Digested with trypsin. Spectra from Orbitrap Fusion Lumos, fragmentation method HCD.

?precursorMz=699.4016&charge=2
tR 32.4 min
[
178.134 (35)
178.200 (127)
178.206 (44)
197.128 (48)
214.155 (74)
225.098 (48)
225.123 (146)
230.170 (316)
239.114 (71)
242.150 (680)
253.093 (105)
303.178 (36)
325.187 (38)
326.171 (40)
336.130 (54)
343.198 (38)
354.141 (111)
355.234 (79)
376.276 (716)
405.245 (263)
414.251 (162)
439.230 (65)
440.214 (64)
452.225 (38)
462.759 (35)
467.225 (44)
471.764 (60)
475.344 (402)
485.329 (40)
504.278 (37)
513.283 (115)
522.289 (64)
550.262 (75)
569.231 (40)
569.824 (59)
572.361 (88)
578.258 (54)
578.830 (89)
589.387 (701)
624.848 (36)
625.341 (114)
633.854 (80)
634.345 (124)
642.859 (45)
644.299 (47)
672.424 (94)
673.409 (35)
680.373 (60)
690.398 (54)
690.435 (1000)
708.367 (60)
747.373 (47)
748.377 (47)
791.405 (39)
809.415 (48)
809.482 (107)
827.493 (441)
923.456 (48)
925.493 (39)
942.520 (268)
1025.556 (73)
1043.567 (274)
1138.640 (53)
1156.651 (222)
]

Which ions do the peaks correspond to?
376.276 -> y1, 475.344 -> y2, 589.387 -> y3, 690.435 -> y4, 827.493 -> y5, 414.251 -> y5^2+, 942.520 -> y6, 471.764 -> y6^2+, 1043.567 -> y7, 522.289 -> y7^2+, 1156.651 -> y8, 578.830 -> y8^2+, 642.859 -> y9^2+, 242.150 -> b2, 355.234 -> b3, 708.367 -> b6, 809.415 -> b7, 923.456 -> b8, 572.361 -> y3-NH3, 672.424 -> y4-H2O, 673.409 -> y4-NH3, 809.482 -> y5-H2O, 405.245 -> y5-H2O^2+, 925.493 -> y6-NH3, 462.759 -> y6-H2O^2+, 1025.556 -> y7-H2O, 513.283 -> y7-H2O^2+, 1138.640 -> y8-H2O, 569.824 -> y8-H2O^2+, 633.854 -> y9-H2O^2+, 634.345 -> y9-NH3^2+, 225.123 -> b2-NH3, 791.405 -> b7-H2O, 214.155 -> a2, 680.373 -> a6, 690.398 -> precursor-H2O^2+, 225.098 -> internal DH-CO, 239.114 -> internal HT, 253.093 -> internal DH, 325.187 -> internal QLT-H2O, 336.130 -> internal TDH-H2O, 343.198 -> internal QLT, 354.141 -> internal TDH, 452.225 -> internal HTNV, 467.225 -> internal LTDH, 230.170 -> cleaved tag

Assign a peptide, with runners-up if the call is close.
IQLTDHTNVK(+229.16) (99%)

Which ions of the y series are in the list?
y1, y2, y3, y4, y5, y6, y7, y8 and y9.